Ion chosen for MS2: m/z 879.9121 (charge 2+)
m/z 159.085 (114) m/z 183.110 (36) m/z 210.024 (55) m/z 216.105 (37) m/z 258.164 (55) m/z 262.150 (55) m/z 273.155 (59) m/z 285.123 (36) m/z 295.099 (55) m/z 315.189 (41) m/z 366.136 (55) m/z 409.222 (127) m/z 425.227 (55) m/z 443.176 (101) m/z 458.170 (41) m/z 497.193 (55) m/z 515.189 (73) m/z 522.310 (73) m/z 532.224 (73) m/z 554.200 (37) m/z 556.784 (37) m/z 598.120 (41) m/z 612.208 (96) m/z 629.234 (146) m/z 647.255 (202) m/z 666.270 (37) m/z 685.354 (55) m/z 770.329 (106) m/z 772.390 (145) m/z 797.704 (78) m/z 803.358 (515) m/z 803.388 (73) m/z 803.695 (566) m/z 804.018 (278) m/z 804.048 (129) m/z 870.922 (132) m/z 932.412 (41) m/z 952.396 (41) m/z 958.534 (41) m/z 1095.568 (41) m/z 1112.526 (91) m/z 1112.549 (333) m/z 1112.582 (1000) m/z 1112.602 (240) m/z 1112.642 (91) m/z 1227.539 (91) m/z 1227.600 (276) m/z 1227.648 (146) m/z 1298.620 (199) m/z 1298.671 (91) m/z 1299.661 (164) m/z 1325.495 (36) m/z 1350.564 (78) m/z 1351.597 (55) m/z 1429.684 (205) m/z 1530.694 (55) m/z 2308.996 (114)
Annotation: 1112.582 [y10]; 1227.600 [y11]; 1429.684 [y13]; 647.255 [b7]; 1298.620 [y12]; 629.234 [b7-H2O]; 772.390 [y6]; 409.222 [y3]; 443.176 [b5-H2O]; 515.189 [b6-NH3]; 522.310 [y4]; 532.224 [b6]; 262.150 [y2]; 685.354 [y5]; 1095.568 [y10-NH3]; 556.784 [y10^2]
Best match: NGGTMADPGSVSYLFSR - secure, 99%
PTMs: none
Chemical formula: C75H115N21O26S
Monoisotopic mass: 1757.8043 Da
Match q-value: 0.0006
Order not shown by the fragments: N1-T4, P8-V11, S16-R17

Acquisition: Protease for the digest: trypsin. MS instrument: TripleTOF 5600.